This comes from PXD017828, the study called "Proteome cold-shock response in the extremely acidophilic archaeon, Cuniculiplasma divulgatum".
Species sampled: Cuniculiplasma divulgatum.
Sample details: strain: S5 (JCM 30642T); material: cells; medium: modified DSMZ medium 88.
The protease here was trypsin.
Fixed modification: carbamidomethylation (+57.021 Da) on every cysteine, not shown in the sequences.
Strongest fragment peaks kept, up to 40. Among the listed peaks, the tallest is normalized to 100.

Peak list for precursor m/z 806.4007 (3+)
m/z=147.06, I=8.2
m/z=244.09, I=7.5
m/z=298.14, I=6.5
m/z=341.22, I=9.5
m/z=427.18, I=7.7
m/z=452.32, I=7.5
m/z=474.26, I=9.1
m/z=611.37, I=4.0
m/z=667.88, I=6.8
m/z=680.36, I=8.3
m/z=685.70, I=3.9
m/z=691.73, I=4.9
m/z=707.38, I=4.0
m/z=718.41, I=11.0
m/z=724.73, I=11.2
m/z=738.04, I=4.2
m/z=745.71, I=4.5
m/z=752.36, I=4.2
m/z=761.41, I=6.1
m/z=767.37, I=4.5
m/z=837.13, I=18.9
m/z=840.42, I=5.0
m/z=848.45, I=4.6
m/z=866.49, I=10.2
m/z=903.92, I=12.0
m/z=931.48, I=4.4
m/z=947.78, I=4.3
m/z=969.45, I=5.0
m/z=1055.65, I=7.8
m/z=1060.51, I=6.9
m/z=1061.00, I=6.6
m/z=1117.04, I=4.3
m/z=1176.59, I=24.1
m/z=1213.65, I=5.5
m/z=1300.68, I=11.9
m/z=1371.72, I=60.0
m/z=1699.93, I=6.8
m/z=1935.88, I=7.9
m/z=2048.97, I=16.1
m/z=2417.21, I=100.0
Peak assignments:
718.41  y6
767.37  y12++
903.92  y15++ +GSE
1935.88  y16 +E
2048.97  y17 +L
1060.51  y18++ +A
1117.04  y19++ +L
611.37  b6
1176.59  b11
2417.21  prec
ID: IALALEGSEYEPEQFPGLIYR, carrying a sodium ion in place of a proton (+21.982 Da) at an undetermined site
Certainty: 0.40
Precursor neutral mass: 2416.180 Da